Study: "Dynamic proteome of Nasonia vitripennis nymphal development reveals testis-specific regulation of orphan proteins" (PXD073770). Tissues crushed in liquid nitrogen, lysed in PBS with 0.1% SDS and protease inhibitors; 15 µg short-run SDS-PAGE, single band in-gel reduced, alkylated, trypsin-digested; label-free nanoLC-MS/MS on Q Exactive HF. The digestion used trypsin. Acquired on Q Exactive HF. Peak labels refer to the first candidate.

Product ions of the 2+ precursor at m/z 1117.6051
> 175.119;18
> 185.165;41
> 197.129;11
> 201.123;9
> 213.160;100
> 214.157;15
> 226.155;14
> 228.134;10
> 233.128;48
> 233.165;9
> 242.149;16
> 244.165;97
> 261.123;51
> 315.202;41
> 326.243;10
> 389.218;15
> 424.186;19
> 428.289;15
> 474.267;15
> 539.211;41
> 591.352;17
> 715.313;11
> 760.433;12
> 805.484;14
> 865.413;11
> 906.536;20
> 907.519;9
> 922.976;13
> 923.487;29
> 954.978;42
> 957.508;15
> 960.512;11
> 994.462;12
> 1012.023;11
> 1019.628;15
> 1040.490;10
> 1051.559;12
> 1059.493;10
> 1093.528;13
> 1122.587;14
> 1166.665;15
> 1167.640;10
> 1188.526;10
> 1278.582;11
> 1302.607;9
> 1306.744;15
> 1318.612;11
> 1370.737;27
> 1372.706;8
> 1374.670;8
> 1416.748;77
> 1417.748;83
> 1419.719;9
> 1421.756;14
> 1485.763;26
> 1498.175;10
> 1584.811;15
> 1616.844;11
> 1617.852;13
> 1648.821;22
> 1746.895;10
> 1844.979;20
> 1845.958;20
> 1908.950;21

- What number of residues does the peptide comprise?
  19 residues in total.

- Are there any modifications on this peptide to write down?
  Yes: oxidation on M10.

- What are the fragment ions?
  244.165 -> y2, 315.202 -> y3, 428.289 -> y4, 591.352 -> y5, 805.484 -> y7, 906.536 -> y8, 1019.628 -> y9, 1166.665 -> y10, 1370.737 -> y12, 1485.763 -> y13, 1648.821 -> y14, 1908.950 -> y16, 954.978 -> y16^2, 213.160 -> b2, 326.243 -> b3, 226.155 -> y2-H2O, 1306.744 -> y12-CH4SO, 922.976 -> y16-CH4SO^2, 185.165 -> a2, 424.186 -> int PYY, 539.211 -> int PYYD

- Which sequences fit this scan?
  VLLPYYDGFM[+15.9949]LTTLYLAPK
How sure: 0.90

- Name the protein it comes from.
  Glucose-methanol-choline oxidoreductase N-terminal domain-containing protein (A0A7M7QMT9), residues 430 to 448.

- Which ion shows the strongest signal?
  m/z 213.160 is due to b2, that is, the first 2 residues (VL), charge 1+.

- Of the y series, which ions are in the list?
  y2, y3, y4, y5, y7, y8, y9, y10, y12, y13, y14 and y16.

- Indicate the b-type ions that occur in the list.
  b2 and b3.